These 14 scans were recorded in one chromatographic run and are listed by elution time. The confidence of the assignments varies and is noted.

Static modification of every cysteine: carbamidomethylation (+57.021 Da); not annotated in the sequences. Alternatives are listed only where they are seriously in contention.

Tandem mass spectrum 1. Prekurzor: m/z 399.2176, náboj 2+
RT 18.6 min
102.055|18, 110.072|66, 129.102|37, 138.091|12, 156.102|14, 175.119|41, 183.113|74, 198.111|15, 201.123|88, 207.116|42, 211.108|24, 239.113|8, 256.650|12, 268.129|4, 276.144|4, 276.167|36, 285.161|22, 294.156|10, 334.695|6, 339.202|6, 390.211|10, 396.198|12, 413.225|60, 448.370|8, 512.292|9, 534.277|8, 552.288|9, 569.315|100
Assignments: y1 +R (175.12); y2 +T (276.17); y3 +H (413.23); y4 +V (512.29); y4++ (256.65); y5 +G (569.32); y5++ (285.16); y6++ +V (334.70); y3-NH3 (396.20); y5-NH3 (552.29); b2-H2O (211.11); b3-H2O (268.13); a1 (102.06); a2 (201.12); precursor-H2O++ (390.21); internal-HT (239.11); internal-GVH (294.16); H immonium (110.07)
ID: EVGVHTR
ID confidence: very high
Could also be: -
Monoisotopic mass: 796.4192 Da | Bonds covered: 6 of 6 | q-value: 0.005 | Order not fixed by the main ion series: none

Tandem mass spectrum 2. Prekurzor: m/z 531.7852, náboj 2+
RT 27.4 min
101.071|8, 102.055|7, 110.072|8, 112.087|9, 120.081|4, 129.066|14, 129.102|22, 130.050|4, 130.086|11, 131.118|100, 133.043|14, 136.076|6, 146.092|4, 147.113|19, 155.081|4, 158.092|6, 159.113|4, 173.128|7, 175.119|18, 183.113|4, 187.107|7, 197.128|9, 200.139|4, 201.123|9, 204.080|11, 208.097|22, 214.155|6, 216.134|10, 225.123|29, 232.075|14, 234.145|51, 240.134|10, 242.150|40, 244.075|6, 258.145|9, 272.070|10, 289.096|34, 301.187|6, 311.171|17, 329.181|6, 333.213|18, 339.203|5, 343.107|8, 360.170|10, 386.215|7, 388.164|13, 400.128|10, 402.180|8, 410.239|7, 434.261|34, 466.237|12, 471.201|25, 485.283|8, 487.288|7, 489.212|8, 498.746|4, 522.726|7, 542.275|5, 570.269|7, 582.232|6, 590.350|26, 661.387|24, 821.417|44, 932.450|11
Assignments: -
ID: not identified

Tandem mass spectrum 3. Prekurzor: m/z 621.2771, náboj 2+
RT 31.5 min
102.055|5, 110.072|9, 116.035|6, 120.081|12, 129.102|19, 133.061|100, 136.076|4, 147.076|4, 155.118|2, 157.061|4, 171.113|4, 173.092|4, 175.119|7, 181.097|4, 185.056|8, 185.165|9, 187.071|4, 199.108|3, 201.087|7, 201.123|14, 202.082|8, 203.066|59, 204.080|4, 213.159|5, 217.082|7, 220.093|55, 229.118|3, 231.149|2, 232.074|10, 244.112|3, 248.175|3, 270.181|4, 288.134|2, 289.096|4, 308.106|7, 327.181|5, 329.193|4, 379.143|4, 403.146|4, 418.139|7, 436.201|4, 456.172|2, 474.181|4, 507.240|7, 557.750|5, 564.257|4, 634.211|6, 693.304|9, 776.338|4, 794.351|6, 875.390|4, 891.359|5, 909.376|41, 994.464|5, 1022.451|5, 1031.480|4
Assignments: -
ID: no confident match

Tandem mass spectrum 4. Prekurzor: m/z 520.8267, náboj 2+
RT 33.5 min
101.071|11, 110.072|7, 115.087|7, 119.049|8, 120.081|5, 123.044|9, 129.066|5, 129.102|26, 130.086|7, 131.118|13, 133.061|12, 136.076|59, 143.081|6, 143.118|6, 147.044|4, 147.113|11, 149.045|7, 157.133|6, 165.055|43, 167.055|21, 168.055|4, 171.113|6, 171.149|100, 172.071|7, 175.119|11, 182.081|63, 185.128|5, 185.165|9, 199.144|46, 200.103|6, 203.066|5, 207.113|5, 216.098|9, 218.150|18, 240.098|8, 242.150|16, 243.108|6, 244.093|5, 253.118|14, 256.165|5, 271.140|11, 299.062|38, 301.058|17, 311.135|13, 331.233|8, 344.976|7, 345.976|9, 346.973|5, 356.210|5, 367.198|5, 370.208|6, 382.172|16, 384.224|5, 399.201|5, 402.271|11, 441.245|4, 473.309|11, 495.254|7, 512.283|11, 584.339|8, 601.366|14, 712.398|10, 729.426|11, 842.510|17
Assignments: y1 +K (147.11); y2 +A (218.15); y3 +I (331.23); y4 +A (402.27); y5 +A (473.31); y6 +Q (601.37); y7 +Q (729.43); y8 +L (842.51); b2 +VV (199.14); y1-H2O (129.10); y1-NH3 (130.09); y6-NH3 (584.34); y7-NH3 (712.40); a2 (171.15); internal-AAI (256.17); internal-QAA (271.14); internal-LQQ (370.21); internal-QAAI (384.22); internal-QQAA (399.20); internal-LQQA (441.25); Q immonium (101.07)
ID: VVLQQAAIAK
ID confidence: very high
Could also be: -
Monoisotopic mass: 1039.6390 Da | Bonds covered: 8 of 9 | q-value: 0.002 | Order not fixed by the main ion series: none

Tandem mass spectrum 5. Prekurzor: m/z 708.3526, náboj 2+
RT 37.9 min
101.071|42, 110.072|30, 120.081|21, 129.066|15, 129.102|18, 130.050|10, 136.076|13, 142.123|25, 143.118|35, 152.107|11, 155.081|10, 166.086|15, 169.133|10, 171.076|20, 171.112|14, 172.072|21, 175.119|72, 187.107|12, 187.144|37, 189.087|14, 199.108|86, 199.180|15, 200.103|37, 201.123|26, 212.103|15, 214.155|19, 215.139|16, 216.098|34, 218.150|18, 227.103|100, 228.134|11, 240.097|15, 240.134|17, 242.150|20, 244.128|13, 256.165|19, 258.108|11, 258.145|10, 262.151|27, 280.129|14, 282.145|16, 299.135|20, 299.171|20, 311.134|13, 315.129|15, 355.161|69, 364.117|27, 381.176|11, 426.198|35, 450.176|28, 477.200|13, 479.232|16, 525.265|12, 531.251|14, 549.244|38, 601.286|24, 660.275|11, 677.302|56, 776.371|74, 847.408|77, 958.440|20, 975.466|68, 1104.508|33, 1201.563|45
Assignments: y1 +R (175.12); y3 +CD (450.18); y4 +V (549.24); y5 +Q (677.30); y6 +V (776.37); y7 +A (847.41); y8 +Q (975.47); y9 +E (1104.51); y10 +P (1201.56); y10++ (601.29); b2 +LT (215.14); y5-NH3 (660.28); y8-NH3 (958.44); y8-H2O++ (479.23); a2 (187.14); internal-QAV (299.17); internal-PEQ (355.16); internal-PEQA (426.20); internal-PEQAV (525.27); Q immonium (101.07)
ID: LTPEQAVQVCDR
ID confidence: very high
Could also be: -
Monoisotopic mass: 1414.6875 Da | Bonds covered: 9 of 11 | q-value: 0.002 | Order not fixed by the main ion series: L1-T2, C10-D11

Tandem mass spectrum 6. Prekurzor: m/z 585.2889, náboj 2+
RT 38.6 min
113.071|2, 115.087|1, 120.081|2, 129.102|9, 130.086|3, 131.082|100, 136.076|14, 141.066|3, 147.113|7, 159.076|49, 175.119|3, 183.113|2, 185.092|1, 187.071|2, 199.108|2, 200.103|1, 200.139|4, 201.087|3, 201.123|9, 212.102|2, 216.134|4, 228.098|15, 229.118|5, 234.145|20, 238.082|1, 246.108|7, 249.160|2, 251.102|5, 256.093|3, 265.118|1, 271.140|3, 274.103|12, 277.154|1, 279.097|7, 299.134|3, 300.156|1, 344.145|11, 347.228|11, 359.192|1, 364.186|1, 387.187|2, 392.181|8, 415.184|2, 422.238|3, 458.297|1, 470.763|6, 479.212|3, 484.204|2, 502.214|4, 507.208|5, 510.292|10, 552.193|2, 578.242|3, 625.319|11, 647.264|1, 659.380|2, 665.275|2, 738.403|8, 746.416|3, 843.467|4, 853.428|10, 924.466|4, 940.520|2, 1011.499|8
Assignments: -
ID: none found
Part of the spectrum fits: NLPPSAGGLVSR (2+, m/z 584.33): y1 (175.12); b4 (422.24); y7 (659.38); y8 (746.42); y9 (843.47); y10 (940.52)

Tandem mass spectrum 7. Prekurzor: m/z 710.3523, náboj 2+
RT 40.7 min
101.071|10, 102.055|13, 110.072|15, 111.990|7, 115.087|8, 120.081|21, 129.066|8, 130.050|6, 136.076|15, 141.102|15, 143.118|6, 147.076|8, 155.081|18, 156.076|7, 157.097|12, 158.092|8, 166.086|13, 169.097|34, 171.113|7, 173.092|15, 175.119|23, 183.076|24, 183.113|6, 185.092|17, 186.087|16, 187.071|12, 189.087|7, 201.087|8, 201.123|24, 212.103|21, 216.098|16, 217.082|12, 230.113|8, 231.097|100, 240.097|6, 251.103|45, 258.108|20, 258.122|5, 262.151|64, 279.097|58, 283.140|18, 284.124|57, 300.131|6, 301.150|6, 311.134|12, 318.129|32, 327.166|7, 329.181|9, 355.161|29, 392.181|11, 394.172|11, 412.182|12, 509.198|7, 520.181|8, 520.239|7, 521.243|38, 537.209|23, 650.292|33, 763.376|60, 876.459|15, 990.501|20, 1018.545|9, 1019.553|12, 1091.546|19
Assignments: y1 +R (175.12); y2 +S (262.15); y4 +CD (537.21); y5 +I (650.29); y6 +I (763.38); y7 +I (876.46); y8 +N (990.50); y9 +T (1091.55); b2 +EA (201.09); b3 +G (258.11); y1-NH3 (158.09); y4-NH3 (520.18); b2-H2O (183.08); b3-H2O (240.10); b4-H2O (311.13); b5-H2O (412.18); a1 (102.06); a2 (173.09); a3 (230.11); internal-AGAT (301.15); internal-TNI (329.18)
ID: EAGATNIIICDSR
ID confidence: very high
Could also be: -
Monoisotopic mass: 1418.6824 Da | Bonds covered: 10 of 12 | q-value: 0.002 | Order not fixed by the main ion series: E1-A2, C10-D11

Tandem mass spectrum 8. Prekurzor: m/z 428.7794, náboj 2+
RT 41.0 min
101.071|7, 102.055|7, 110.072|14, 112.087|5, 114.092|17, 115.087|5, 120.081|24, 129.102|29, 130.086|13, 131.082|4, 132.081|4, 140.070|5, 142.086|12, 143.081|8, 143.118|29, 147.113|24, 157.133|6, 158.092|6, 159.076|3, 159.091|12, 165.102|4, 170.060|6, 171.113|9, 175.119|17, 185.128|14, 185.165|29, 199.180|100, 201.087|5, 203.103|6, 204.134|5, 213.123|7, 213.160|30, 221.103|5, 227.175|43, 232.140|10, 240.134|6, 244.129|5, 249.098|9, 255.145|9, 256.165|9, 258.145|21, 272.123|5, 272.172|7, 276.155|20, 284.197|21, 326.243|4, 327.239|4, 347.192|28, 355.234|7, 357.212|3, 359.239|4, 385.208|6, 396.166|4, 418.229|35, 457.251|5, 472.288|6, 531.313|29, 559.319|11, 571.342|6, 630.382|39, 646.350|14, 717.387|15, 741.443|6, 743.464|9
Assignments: y1 +R (175.12); y5 (630.38); y6 +I (743.46); b2 +LI (227.18); b3 +G (284.20); y1-NH3 (158.09); a2 (199.18); R-NH3 immonium (112.09)
ID: LIGRKNR
ID confidence: very low
Could also be: -

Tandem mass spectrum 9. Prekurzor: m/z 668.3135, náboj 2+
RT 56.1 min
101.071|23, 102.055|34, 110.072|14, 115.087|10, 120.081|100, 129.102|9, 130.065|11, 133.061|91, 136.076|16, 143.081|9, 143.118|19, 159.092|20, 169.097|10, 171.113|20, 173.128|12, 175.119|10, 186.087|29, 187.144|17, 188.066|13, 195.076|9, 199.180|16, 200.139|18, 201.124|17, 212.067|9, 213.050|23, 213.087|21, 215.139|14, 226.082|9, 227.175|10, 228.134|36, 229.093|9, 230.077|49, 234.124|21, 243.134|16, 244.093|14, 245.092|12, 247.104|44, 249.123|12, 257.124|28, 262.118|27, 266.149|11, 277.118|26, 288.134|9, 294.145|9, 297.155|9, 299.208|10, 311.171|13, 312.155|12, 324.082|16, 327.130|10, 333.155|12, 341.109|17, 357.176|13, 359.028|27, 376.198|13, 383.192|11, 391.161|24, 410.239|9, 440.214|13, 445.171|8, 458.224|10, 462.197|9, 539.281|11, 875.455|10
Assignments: -
ID: not identified

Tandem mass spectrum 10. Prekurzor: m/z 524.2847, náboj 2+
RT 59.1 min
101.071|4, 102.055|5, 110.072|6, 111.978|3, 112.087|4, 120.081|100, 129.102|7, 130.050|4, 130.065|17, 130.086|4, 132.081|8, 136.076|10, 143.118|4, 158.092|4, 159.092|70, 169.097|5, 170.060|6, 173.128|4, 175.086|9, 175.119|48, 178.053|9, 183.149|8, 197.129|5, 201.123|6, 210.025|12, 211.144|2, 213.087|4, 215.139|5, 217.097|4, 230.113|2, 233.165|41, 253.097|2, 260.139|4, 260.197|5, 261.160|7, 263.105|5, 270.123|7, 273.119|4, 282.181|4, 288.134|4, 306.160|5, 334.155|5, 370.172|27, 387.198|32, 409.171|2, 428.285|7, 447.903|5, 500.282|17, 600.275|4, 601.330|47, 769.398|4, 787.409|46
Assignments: y1 +R (175.12); y3 +PD (387.20); y4 +I (500.28); y5 +T (601.33); y6 +W (787.41); b2 +LF (261.16); y1-NH3 (158.09); y2-NH3 (273.12); y3-NH3 (370.17); y6-H2O (769.40); a2 (233.17); internal-IP-CO (183.15); internal-TI-H2O (197.13); internal-IP (211.14); internal-PD (213.09); internal-TI (215.14); internal-WT-CO (260.14); internal-WT-H2O (270.12); internal-WT (288.13); internal-FW-CO (306.16); internal-FW (334.16); R-NH3 immonium (112.09); F immonium (120.08); W immonium (159.09)
ID: LFWTIPDR
ID confidence: high
Could also be: -
Monoisotopic mass: 1046.5549 Da | Bonds covered: 5 of 7 | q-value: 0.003 | Order not fixed by the main ion series: L1-F2, P6-D7

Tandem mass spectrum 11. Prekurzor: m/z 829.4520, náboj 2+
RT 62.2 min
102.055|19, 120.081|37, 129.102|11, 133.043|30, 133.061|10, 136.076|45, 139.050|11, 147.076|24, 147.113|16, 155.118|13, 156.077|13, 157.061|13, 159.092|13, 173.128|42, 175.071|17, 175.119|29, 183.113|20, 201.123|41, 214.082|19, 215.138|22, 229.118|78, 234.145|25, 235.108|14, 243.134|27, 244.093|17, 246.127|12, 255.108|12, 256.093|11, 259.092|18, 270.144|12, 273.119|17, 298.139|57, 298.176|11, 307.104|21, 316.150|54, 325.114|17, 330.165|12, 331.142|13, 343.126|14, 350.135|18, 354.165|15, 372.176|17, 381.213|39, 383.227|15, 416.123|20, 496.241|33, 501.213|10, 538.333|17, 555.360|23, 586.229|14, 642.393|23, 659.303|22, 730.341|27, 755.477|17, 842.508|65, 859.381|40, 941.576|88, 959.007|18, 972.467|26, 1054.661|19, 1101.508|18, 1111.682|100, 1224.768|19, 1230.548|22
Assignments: y1 +R (175.12); y5 (555.36); y6 +S (642.39); y7 +I (755.48); y8 +S (842.51); y9 +V (941.58); y10 +I (1054.66); y11 +G (1111.68); y12 +I (1224.77); y5-NH3 (538.33); b3-H2O (256.09); b4-H2O (416.12); b6-H2O (586.23); a1 (102.06); internal-ISP (298.18); internal-CIG (331.14); C(cam) immonium (133.04)
ID: EGSCIGIVSISPGILR
ID confidence: very high
Could also be: -
Monoisotopic mass: 1656.8869 Da | Bonds covered: 9 of 15 | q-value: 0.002 | Order not fixed by the main ion series: E1-C4, P12-L15

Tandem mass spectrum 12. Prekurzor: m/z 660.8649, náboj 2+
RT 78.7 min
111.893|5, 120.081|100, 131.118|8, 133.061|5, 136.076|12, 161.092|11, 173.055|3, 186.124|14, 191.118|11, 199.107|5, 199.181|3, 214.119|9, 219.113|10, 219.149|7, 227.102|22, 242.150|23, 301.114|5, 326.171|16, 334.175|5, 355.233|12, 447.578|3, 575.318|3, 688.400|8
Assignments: -
ID: none found

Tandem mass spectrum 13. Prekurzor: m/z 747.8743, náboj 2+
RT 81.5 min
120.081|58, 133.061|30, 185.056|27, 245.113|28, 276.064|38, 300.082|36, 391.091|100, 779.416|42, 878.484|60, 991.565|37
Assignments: y6 (779.42); y7 +V (878.48); y8 +L (991.57); b2 +DC (276.06); b3 +D (391.09); F immonium (120.08)
ID: DCDLLVAVFWTR
ID confidence: high
Could also be: -
Monoisotopic mass: 1493.7337 Da | Bonds covered: 5 of 11 | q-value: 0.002 | Order not fixed by the main ion series: D1-C2, A7-R12

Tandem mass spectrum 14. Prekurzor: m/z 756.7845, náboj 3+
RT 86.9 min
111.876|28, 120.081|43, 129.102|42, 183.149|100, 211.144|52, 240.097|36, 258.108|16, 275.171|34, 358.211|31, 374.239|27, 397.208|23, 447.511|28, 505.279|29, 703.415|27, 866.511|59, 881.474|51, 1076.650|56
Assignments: y3 +GAK (275.17); y4 +V (374.24); y8 (866.51); y10 +PI (1076.65); b2 +EQ (258.11); b8 (881.47); y1-H2O (129.10); b2-H2O (240.10); internal-PL-CO (183.15); internal-PL (211.14); internal-PIF (358.21); internal-PLAD (397.21); internal-PIFF (505.28); internal-PIFFVV (703.42); F immonium (120.08)
ID: EQVKPLADVLVPIFFVVVGAK
ID confidence: high
Could also be: -
Monoisotopic mass: 2267.3293 Da | Bonds covered: 6 of 20 | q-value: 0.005 | Order not fixed by the main ion series: E1-Q2, V3-D8, V9-V11, P12-I13, F14-V17, G19-K21

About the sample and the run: The origin of the sample is Synechococcus elongatus PCC 7942 = FACHB-805. The study examines how thylakoid membranes and photosynthetic complexes are formed in the cyanobacterium Synechococcus elongatus PCC 7942. Thylakoid biogenesis was modulated by light: cultures were grown 14 days under growth light or high light, then the high-light culture was moved to low light for 5 days. Thylakoid membrane proteomes were compared across these stages by label-free quantification. Experimental condition: strain: PCC 7942; material: isolated thylakoid membranes; genotype: wild type; medium: BG11; treatment: growth light (40 µmol photons m-2 s-1); time: 14 days. Proteins were cut into peptides with trypsin. The instrument in this experiment was Q Exactive.